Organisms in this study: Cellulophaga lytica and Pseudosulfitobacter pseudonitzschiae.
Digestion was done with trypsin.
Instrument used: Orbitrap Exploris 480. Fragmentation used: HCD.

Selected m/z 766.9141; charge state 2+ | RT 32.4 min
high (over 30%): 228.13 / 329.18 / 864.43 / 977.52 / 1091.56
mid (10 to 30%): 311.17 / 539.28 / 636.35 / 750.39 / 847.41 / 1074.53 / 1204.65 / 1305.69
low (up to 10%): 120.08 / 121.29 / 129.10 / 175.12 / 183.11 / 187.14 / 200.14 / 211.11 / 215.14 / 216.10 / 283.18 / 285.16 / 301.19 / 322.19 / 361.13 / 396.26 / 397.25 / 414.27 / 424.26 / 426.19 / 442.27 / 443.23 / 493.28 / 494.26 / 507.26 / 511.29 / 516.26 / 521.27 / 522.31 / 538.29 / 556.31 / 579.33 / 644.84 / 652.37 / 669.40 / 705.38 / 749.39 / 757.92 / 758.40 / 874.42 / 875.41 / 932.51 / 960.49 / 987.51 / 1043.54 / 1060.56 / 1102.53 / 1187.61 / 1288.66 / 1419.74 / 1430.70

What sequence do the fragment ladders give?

A precursor at m/z 766.9141 with charge 2+ means a neutral mass of 1531.814 Da.

The y-ion series, read from the C-terminus, with a start of 19.018 (water plus a proton):
y1 175.12: +156.10 = R
y2 322.19: +147.07 = F
y(n) 579.33: +257.14 = a gap, perhaps E + K, or R + T
y(n) 636.35: +57.02 = G
y(n) 750.39: +114.04 = N
y(n) 864.43: +114.04 = N
y(n) 977.52: +113.09 = L/I
y(n) 1091.56: +114.04 = N
y(n) 1204.65: +113.09 = L/I
y(n) 1305.69: +101.04 = T
y(n) 1419.74: +114.05 = N
From the final y ion to the full peptide (MH+): 113.08 = L/I

b fragments, read from the N-terminus, starting with one proton (1.007):
b2 228.13: +227.12 = a gap, perhaps A + R, or L/I + N, or Q + V
b3 329.18: +101.05 = T
b4 442.27: +113.09 = L/I
b5 556.31: +114.04 = N
b6 669.40: +113.09 = L/I

What the steps support is LNTLNLNNG<gap 257.14>FR; they leave the rest open. Leu and Ile weigh the same, so both are written L.

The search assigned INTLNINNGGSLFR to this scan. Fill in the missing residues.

GSL weighs 257.138, for the gap of 257.14.
Peptide mass: 1531.811 Da (calculated).

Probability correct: 99%
Annotation: 120.08 (imm. F); 175.12 (y1); 187.14 (internal TL-CO); 200.14 (a2); 211.11 (b2-NH3); 215.14 (internal TL); 216.10 (internal NT); 228.13 (b2); 301.19 (a3); 311.17 (b3-H2O); 322.19 (y2); 329.18 (b3); 414.27 (a4); 424.26 (b4-H2O); 442.27 (b4); 443.23 (internal NTLN); 538.29 (b5-H2O); 539.28 (b5-NH3); 556.31 (b5); 579.33 (y5); 636.35 (y6); 644.84 (y12-NH3(2+)); 652.37 (b6-NH3); 669.40 (b6); 750.39 (y7); 757.92 (precursor-H2O(2+)); 758.40 (precursor-NH3(2+)); 847.41 (y8-NH3); 864.43 (y8); 960.49 (y9-NH3); 977.52 (y9); 1074.53 (y10-NH3); 1091.56 (y10); 1187.61 (y11-NH3); 1204.65 (y11); 1288.66 (y12-NH3); 1305.69 (y12); 1419.74 (y13)